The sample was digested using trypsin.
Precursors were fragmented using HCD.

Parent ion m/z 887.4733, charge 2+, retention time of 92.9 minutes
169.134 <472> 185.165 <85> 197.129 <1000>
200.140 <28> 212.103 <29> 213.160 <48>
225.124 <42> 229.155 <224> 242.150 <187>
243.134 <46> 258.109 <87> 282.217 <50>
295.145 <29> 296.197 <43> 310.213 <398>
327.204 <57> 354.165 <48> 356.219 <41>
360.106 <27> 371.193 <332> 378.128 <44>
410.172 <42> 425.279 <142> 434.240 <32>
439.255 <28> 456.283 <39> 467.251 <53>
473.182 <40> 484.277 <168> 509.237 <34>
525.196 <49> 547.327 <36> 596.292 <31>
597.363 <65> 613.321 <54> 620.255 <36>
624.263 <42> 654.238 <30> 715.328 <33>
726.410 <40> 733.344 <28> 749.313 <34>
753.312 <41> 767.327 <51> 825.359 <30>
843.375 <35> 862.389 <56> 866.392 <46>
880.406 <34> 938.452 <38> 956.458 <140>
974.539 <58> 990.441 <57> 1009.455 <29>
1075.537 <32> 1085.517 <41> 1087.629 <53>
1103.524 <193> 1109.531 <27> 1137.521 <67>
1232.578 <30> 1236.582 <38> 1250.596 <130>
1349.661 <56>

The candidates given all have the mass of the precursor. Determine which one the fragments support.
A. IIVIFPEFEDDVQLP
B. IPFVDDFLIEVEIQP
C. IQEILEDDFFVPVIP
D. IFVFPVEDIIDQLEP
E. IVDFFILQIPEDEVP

Option: C; peptide: IQEILEDDFFVPVIP.

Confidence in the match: almost certain, 99%
Ion assignments: 225.124 b2-NH3, 229.155 y2, 242.150 b2, 296.197 int. VPV, 310.213 y3-H2O, 354.165 b3-NH3, 356.219 int. EIL, 360.106 int. EDD, 371.193 b3, 378.128 int. DDF, 410.172 int. DFF, 425.279 y4, 456.283 a4, 467.251 b4-NH3, 484.277 b4, 509.237 int. DFFV, 525.196 int. DDFF, 597.363 b5, 726.410 b6, 938.452 b8-H2O, 956.458 b8, 1075.537 a9, 1085.517 b9-H2O, 1103.524 b9, 1232.578 b10-H2O, 1250.596 b10, 1349.661 b11